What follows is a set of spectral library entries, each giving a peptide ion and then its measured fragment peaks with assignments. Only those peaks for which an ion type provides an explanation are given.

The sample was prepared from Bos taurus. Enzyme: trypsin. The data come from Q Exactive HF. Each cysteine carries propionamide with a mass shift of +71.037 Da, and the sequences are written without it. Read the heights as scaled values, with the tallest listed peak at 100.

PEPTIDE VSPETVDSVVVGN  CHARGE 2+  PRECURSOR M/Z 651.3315
129.1021	5	internal-VG-CO
133.0606	92	y1
157.0971	8	internal-VG
159.1130	8	a2
171.1487	10	internal-VV-CO
172.0715	4	y2-H2O
173.0554	78	y2-NH3
187.1073	12	b2
190.0818	100	y2
199.1435	14	internal-VV
227.1024	14	internal-PE
256.1652	3	a3
272.1230	5	y3-NH3
284.1245	6	internal-VDS-H2O
286.1751	7	internal-SVV
289.1501	43	y3
302.1345	8	internal-VDS
310.1392	15	internal-PET-H2O
314.1342	3	internal-SPE
328.1504	15	internal-PET
388.2180	8	y4
401.2012	17	internal-VDSV
413.1995	3	b4
496.2377	13	b5-H2O
514.2529	8	b5
542.2444	32	internal-PETVD
595.3071	9	b6-H2O
613.3194	7	b6
629.2751	11	internal-PETVDS
700.3519	4	a7
710.3345	14	b7-H2O
728.3446	14	b7
797.3640	13	b8-H2O
815.3791	9	b8
896.4333	15	b9-H2O
914.4391	13	b9
995.5000	5	b10-H2O
1013.5120	6	b10
Est. probability: 99%